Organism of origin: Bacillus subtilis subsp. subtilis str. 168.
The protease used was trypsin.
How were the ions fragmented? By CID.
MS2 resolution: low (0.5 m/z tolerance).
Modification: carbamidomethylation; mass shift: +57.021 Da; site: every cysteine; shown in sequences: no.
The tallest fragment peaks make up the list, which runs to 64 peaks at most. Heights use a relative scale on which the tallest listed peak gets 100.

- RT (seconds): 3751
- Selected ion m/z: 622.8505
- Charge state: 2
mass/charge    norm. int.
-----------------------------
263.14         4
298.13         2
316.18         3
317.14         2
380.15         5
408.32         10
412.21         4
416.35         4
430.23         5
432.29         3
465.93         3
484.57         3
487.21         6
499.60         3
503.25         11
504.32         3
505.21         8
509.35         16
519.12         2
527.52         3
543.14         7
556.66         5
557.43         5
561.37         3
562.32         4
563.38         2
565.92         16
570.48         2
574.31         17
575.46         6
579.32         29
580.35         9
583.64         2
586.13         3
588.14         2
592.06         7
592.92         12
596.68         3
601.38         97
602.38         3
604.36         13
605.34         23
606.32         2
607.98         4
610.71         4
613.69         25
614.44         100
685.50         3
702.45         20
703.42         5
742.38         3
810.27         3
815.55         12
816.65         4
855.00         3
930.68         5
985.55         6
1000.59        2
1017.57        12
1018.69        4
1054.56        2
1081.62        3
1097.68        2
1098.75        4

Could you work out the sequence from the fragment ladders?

For the precursor at m/z 622.8505 in charge state 2+, the neutral mass is 1243.686 Da.

Here is the y series, read from the C-terminus and starting from water plus a proton (19.018):
y? 416.35: +397.33 = a gap, not read here
y? 503.25: +86.90 = S
y? 574.31: +71.06 = A
y? 702.45: +128.14 = K/Q
y? 815.55: +113.10 = L/I
y? 930.68: +115.13 = D
y? 1017.57: +86.89 = S
Remaining mass between the last y ion and MH+: 227.12 = possibly A + R, or K/Q + V, or L/I + N

b series, N-terminal end first, starting from the mass of a proton (1.007):
b? 430.23: +429.22 = a gap, not read here
b? 742.38: +312.15 = a mass that would fit R + R
b? 985.55: +243.17 = possibly D + K/Q, or E + N, or G + W, or R + S
b? 1098.75: +113.20 = L/I
Spacing between the final b ion and MH+ minus water: 127.93 = K/Q

b 985.55 plus y 416.35 differs from the neutral mass plus two protons by 156.20 = R

The steps fix (227.12 Da)SDL(K/Q)ASRL(K/Q), where a mass stands for residues that they leave open. L stands for leucine or isoleucine, which have the same mass.

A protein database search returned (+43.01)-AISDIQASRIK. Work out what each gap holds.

227.12 Da is (+43.01)-AI, whose residues add up to 227.127.
Total: 1243.688 Da calculated, 1243.686 Da from the precursor.

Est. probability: 0.90
Peak identities: 408.32 y7^2+, 412.21 b4-H2O, 416.35 y3, 430.23 b4, 503.25 y4, 504.32 y4 iso1, 509.35 y9^2+, 565.92 y10^2+, 574.31 y5, 575.46 y5 iso1, 613.69 prec-H2O^2+, 685.50 y6-NH3, 702.45 y6, 703.42 y6 iso1, 742.38 b7, 815.55 y7, 816.65 y7 iso1, 930.68 y8, 985.55 b9, 1000.59 y9-NH3, 1017.57 y9, 1018.69 y9 iso1, 1081.62 b10-NH3, 1098.75 b10